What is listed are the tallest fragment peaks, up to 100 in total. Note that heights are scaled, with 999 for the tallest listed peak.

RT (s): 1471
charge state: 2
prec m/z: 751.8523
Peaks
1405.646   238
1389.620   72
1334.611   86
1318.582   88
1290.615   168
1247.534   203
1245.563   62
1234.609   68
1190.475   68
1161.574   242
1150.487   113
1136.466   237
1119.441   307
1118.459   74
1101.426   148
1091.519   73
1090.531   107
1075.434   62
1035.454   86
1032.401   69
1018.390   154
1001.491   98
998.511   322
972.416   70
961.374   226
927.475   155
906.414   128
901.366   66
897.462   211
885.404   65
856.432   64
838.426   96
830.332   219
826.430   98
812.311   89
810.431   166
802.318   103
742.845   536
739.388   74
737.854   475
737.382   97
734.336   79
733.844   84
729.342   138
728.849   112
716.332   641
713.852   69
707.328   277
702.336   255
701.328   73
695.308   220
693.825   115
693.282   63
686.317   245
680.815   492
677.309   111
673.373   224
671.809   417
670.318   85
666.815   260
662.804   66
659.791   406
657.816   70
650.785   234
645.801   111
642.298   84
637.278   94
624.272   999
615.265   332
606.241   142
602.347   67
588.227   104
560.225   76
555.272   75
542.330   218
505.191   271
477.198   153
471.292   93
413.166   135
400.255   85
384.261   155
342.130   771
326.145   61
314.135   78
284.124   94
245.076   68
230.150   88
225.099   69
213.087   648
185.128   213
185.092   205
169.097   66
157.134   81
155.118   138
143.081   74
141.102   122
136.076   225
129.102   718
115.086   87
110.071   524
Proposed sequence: IAAPDEYTSHMGT(-h2o)K
Estimated confidence: uncertain
Competing matches: none found
Ions assigned:
* 110.07 = imm H
* 129.10 = y1-18
* 136.08 = imm Y
* 157.13 = a2
* 185.13 = b2
* 230.15 = y2
* 284.12 = internal APD
* 326.15 = internal TSH
* 342.13 = internal PDE
* 413.17 = internal APDE
* 505.19 = internal PDEY
* 555.27 = y5
* 606.24 = internal PDEYT
* 615.27 = y11-18^2+
* 624.27 = y11^2+
* 637.28 = b12^2+
* 642.30 = y6
* 650.79 = y12-18^2+
* 659.79 = y12^2+
* 695.31 = y13^2+
* 742.85 = precursor-18^2+
* 906.41 = y8
* 1035.45 = y9
* 1150.49 = y10
* 1247.53 = y11
* 1318.58 = y12
* 1389.62 = y13

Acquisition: This one is from Akkermansia muciniphila ATCC BAA-835. Sample conditions: strain: MucT (ATCC BAA-835); material: cells; medium: basal medium; treatment: vehicle control; time: 12 h. Proteolysis was carried out with trypsin. Acquisition details: instrument Orbitrap Exploris 480, fragmentation HCD.